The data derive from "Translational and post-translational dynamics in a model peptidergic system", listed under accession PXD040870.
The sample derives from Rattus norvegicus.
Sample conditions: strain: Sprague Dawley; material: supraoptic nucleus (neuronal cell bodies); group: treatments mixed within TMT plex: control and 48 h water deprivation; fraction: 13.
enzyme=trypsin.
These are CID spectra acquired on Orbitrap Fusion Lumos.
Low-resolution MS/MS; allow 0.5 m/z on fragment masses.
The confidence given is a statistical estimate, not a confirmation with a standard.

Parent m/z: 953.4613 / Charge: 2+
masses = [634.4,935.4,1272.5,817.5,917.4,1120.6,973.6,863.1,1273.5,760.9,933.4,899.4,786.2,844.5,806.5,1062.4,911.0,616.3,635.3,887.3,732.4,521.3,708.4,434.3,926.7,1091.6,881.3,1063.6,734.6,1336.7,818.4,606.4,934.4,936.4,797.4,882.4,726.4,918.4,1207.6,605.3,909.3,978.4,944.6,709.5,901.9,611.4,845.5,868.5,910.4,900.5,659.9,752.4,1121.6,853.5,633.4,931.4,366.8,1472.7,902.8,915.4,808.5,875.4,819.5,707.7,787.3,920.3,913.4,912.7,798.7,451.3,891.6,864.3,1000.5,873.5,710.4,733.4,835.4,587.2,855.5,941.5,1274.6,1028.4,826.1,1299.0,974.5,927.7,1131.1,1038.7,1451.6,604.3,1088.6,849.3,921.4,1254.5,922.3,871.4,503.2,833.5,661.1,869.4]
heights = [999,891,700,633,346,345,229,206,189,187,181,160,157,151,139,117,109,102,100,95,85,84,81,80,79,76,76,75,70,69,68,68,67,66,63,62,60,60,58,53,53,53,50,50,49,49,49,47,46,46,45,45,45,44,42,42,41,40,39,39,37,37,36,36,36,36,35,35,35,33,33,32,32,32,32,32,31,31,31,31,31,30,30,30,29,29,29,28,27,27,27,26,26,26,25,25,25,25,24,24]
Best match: (tmtpro)-ESIPLEFSEDC(cam)LY, probability 99%
Modified residues: a TMTpro tag on the N-terminus and carbamidomethylation on C11 | Formula: C79[13C]7H129N15[15N]2O29S | Mass error: +2.2 ppm | Intensity explained: 43% | Cleavages seen: 9 of 12 | Source protein: Carboxylesterase 1C (Ces1c, P10959) | Protein's organism: Rattus norvegicus | Peptide ends: one end was not made by the enzyme | Order not shown by the fragments: P4-L5, C11-Y13
Peaks accounted for: 786.2 y6 | 933.4 y7 | 1062.4 y8 | 1272.5 y10 | 1472.7 y12 | 434.3 b1 | 521.3 b2 | 634.4 b3 | 844.5 b5 | 973.6 b6 | 1120.6 b7 | 1207.6 b8 | 1336.7 b9 | 1451.6 b10 | 915.4 y7-18 | 1254.5 y10-18 | 503.2 b2-18 | 616.3 b3-18 | 606.4 a3 | 635.3 b3 iso1 | 787.3 y6 iso1 | 845.5 b5 iso1 | 934.4 y7 iso1 | 974.5 b6 iso1 | 1063.6 y8 iso1 | 1121.6 b7 iso1 | 1273.5 y10 iso1